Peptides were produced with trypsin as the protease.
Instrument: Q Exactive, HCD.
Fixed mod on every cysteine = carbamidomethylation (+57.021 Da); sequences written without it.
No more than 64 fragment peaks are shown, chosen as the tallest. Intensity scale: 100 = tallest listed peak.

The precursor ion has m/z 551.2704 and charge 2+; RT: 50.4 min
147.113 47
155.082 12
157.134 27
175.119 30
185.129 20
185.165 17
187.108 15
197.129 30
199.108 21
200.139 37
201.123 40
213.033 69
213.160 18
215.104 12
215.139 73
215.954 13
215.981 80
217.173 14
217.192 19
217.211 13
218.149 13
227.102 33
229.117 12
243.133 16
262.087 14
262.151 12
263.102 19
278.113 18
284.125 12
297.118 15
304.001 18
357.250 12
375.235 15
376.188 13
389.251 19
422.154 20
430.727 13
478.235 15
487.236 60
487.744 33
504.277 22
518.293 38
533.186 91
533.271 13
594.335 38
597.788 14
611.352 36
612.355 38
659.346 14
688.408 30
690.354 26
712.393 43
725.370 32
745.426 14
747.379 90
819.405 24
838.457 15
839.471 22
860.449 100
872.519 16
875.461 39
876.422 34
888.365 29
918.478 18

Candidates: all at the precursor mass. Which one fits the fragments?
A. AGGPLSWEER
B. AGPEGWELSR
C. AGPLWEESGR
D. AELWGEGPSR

B
Counting the matched b and y ions gives 3 for A, 8 for B, 3 for C and 2 for D.

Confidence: 99%
Peaks accounted for: 175.119 is y1; 262.151 is y2; 375.235 is y3; 478.235 is y8-H2O^2; 487.236 is y8^2; 504.277 is y4; 690.354 is y5; 747.379 is y6; 876.422 is y7